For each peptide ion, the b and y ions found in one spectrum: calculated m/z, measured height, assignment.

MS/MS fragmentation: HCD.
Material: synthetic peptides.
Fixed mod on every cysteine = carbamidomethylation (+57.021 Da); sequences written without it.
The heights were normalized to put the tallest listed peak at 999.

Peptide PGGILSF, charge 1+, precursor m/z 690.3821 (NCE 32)
mz 325.187 intens 999 "b4"
mz 212.103 intens 519 "b3"
mz 438.271 intens 300 "b5"
mz 525.303 intens 140 "b6"
mz 166.086 intens 80 "y1"
mz 253.118 intens 70 "y2"
mz 155.081 intens 60 "b2"
mz 366.202 intens 40 "y3"

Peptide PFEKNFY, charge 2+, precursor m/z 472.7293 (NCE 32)
mz 182.081 intens 999 "y1"
mz 245.128 intens 609 "b2"
mz 571.287 intens 569 "y4"
mz 847.398 intens 539 "y6"
mz 374.171 intens 509 "b3"
mz 700.330 intens 400 "y5"
mz 616.309 intens 370 "b5"
mz 329.150 intens 350 "y2"
mz 382.192 intens 220 "b6(2+)"
mz 763.377 intens 150 "b6"
mz 286.147 intens 100 "y4(2+)"
mz 443.193 intens 100 "y3"
mz 308.658 intens 80 "b5(2+)"

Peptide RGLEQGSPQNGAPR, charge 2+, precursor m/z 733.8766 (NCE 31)
mz 1195.581 intens 999 "b12"
mz 456.257 intens 726 "b4"
mz 728.369 intens 726 "b7"
mz 1011.497 intens 636 "y10"
mz 1310.645 intens 636 "y13"
mz 562.776 intens 545 "b11(2+)"
mz 739.385 intens 454 "y7"
mz 272.172 intens 363 "y2"
mz 175.119 intens 272 "y1"
mz 883.438 intens 272 "y9"
mz 953.480 intens 272 "b9"
mz 1067.523 intens 272 "b10"
mz 400.230 intens 182 "y4"
mz 584.315 intens 182 "b5"
mz 1124.544 intens 182 "b11"
mz 514.273 intens 91 "y5"
mz 641.337 intens 91 "b6"
mz 1140.539 intens 91 "y11"
mz 1292.634 intens 91 "b13"

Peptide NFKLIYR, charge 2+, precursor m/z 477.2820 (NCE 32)
mz 564.350 intens 999 "y4"
mz 692.445 intens 789 "y5"
mz 451.266 intens 410 "y3"
mz 175.119 intens 200 "y1"
mz 346.726 intens 150 "y5(2+)"
mz 420.261 intens 110 "y6(2+)"
mz 338.182 intens 100 "y2"
mz 262.119 intens 80 "b2"
mz 839.514 intens 80 "y6"
mz 503.298 intens 50 "b4"

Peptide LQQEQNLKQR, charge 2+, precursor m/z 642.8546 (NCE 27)
mz 1043.559 intens 999 "y8"
mz 242.150 intens 529 "b2"
mz 522.283 intens 480 "y8(2+)"
mz 915.501 intens 470 "y7"
mz 586.313 intens 420 "y9(2+)"
mz 786.458 intens 320 "y6"
mz 303.178 intens 230 "y2"
mz 658.399 intens 210 "y5"
mz 175.119 intens 180 "y1"
mz 431.272 intens 160 "y3"
mz 370.208 intens 100 "b3"
mz 499.251 intens 90 "b4"
mz 544.357 intens 90 "y4"
mz 1110.590 intens 70 "b9"
mz 854.437 intens 60 "b7"
mz 458.254 intens 40 "y7(2+)"

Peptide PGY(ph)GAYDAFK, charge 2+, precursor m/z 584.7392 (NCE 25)
mz 804.260 intens 999 "b7"
mz 365.218 intens 809 "y3"
mz 147.113 intens 739 "y1"
mz 1071.418 intens 719 "y9"
mz 875.297 intens 549 "b8"
mz 294.181 intens 490 "y2"
mz 398.111 intens 350 "b3"
mz 1014.397 intens 320 "y8"
mz 1022.366 intens 300 "b9"
mz 526.170 intens 280 "b5"
mz 689.233 intens 270 "b6"
mz 771.367 intens 270 "y7"
mz 155.081 intens 210 "b2"
mz 480.245 intens 170 "y4"
mz 643.309 intens 150 "y5"
mz 536.213 intens 120 "y9(2+)"
mz 714.346 intens 70 "y6"
mz 455.133 intens 60 "b4"

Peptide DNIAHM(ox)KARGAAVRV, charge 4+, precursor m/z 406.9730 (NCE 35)
mz 428.244 intens 999 "y12(3+)"
mz 404.565 intens 922 "y11(3+)"
mz 230.077 intens 494 "b2"
mz 537.814 intens 494 "y10(2+)"
mz 464.296 intens 472 "y9(2+)"
mz 400.248 intens 406 "y8(2+)"
mz 465.938 intens 274 "y13(3+)"
mz 606.343 intens 209 "y11(2+)"
mz 641.862 intens 143 "y12(2+)"
mz 364.730 intens 99 "y7(2+)"
mz 572.352 intens 88 "y6"
mz 274.187 intens 66 "y2"
mz 358.878 intens 66 "y10(3+)"
mz 373.256 intens 66 "y3"
mz 118.086 intens 33 "y1"
mz 444.293 intens 33 "y4"
mz 503.953 intens 33 "y14(3+)"
mz 343.161 intens 22 "b3"
mz 515.330 intens 22 "y5"
mz 276.134 intens 11 "b7(3+)"

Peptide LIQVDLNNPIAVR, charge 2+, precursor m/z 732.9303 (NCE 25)
mz 355.234 intens 999 "b3"
mz 1011.558 intens 929 "y9"
mz 619.846 intens 719 "y11(2+)"
mz 1110.627 intens 679 "y10"
mz 555.361 intens 569 "y5"
mz 783.447 intens 539 "y7"
mz 227.175 intens 350 "b2"
mz 345.224 intens 300 "y3"
mz 669.404 intens 300 "y6"
mz 1238.685 intens 300 "y11"
mz 175.119 intens 290 "y1"
mz 896.531 intens 290 "y8"
mz 569.329 intens 210 "b5"
mz 274.187 intens 190 "y2"
mz 454.302 intens 190 "b4"
mz 682.413 intens 110 "b6"
mz 676.388 intens 80 "y12(2+)"
mz 910.499 intens 70 "b8"
mz 796.456 intens 40 "b7"
mz 458.309 intens 30 "y4"
mz 1120.636 intens 30 "b10"
mz 1290.742 intens 30 "b12"
mz 1191.673 intens 20 "b11"
mz 506.283 intens 10 "y9(2+)"

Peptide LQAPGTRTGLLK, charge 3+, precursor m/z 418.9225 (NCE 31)
mz 471.790 intens 999 "y9(2+)"
mz 507.309 intens 739 "y10(2+)"
mz 147.113 intens 370 "y1"
mz 242.150 intens 360 "b2"
mz 942.573 intens 200 "y9"
mz 260.197 intens 140 "y2"
mz 845.520 intens 110 "y8"
mz 313.187 intens 60 "b3"
mz 571.338 intens 60 "y11(2+)"
mz 423.264 intens 40 "y8(2+)"
mz 531.350 intens 20 "y5"
mz 788.499 intens 20 "y7"
mz 995.563 intens 20 "b10"

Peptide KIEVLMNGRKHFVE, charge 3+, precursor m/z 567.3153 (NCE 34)
mz 148.060 intens 999 "y1"
mz 729.880 intens 814 "y12(2+)"
mz 786.422 intens 555 "y13(2+)"
mz 665.358 intens 370 "y11(2+)"
mz 247.129 intens 333 "y2"
mz 615.824 intens 333 "y10(2+)"
mz 242.186 intens 222 "b2"
mz 559.282 intens 222 "y9(2+)"
mz 531.256 intens 185 "y4"
mz 986.517 intens 185 "y8"
mz 1117.557 intens 148 "y9"
mz 727.408 intens 111 "b12(2+)"
mz 872.474 intens 111 "y7"
mz 1230.641 intens 111 "y10"
mz 371.229 intens 74 "b3"
mz 394.197 intens 74 "y3"
mz 493.762 intens 74 "y8(2+)"
mz 583.381 intens 74 "b5"
mz 585.345 intens 74 "b10(2+)"
mz 653.874 intens 74 "b11(2+)"
mz 414.736 intens 37 "b7(2+)"
mz 659.351 intens 37 "y5"
mz 714.422 intens 37 "b6"
mz 776.943 intens 37 "b13(2+)"
mz 1041.587 intens 37 "b9"